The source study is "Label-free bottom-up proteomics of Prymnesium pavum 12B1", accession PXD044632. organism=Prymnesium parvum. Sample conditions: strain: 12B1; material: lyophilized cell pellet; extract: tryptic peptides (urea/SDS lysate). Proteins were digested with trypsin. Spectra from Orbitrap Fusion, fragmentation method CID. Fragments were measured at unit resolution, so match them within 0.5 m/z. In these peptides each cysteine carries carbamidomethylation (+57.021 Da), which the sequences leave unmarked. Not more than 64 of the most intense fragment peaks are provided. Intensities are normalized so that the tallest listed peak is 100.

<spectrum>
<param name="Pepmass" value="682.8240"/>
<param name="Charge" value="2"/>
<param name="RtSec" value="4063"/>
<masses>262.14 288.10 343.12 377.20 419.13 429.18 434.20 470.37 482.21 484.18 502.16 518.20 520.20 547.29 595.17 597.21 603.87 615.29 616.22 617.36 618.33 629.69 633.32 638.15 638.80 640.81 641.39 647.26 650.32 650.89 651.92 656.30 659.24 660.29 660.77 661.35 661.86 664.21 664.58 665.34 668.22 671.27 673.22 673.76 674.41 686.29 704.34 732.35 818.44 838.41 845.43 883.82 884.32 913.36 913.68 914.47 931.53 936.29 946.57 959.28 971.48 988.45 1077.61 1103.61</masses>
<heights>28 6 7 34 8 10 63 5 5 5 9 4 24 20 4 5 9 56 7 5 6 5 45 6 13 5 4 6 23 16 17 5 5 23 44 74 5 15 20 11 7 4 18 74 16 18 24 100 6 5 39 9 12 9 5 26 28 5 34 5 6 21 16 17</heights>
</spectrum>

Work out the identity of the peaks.
262.14 [y2] | 288.10 [b3] | 377.20 [y3] | 419.13 [b4] | 434.20 [y4] | 502.16 [b5-H2O] | 520.20 [b5] | 547.29 [y5] | 603.87 [y11^2] | 615.29 [b6-H2O] | 616.22 [b6-H2O 13C] | 633.32 [b6] | 661.35 [y6] | 673.76 [p-H2O^2] | 686.29 [b7-H2O] | 704.34 [b7] | 732.35 [y7] | 818.44 [b8] | 845.43 [y8] | 913.36 [b9-H2O] | 914.47 [b9-NH3] | 931.53 [b9] | 946.57 [y9] | 971.48 [b10-NH3] | 988.45 [b10] | 1077.61 [y10] | 1103.61 [b11]

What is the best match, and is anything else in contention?
1. GTEMTIANIGDSR, 99%

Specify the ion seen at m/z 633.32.
Ion: b6. m/z: 633.32. Corresponds to the first 6 residues (GTEMTI), charge 1+.

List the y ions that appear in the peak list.
y2, y3, y4, y5, y6, y7, y8, y9, y10 and y11.